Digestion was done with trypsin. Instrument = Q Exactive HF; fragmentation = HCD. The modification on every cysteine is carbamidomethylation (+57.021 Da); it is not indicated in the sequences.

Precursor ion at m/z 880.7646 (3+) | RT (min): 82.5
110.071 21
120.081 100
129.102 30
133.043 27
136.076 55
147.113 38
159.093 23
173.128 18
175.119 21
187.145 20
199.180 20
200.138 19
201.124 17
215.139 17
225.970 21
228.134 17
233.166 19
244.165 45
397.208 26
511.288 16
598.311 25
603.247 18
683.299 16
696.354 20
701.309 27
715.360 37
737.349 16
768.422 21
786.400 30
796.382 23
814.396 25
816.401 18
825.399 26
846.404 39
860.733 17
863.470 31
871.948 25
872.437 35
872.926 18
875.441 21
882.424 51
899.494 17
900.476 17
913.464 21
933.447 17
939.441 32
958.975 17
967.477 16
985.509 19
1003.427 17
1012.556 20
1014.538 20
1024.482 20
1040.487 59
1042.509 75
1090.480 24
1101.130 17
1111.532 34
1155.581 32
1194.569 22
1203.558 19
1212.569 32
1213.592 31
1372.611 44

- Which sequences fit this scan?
  GAGTDEAVLVEILCTATNEDIASYK
Match confidence: 99%

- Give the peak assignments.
  129.102 -> y1-H2O, 133.043 -> imm(C(cam)), 136.076 -> imm(Y), 147.113 -> y1, 397.208 -> y3, 683.299 -> b8-H2O, 696.354 -> y6, 701.309 -> b8, 786.400 -> a9, 796.382 -> b9-H2O, 814.396 -> b9, 825.399 -> y7, 913.464 -> b10, 939.441 -> y8, 1024.482 -> b11-H2O, 1040.487 -> y9, 1042.509 -> b11, 1111.532 -> y10, 1155.581 -> b12, 1194.569 -> y11-H2O, 1212.569 -> y11, 1372.611 -> y12

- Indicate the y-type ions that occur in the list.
  y1, y3, y6, y7, y8, y9, y10, y11 and y12.

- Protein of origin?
  Annexin (F2P81_000921, A0A6A4TSF4), residues 190 to 214; number of other genes with the same peptide: 1.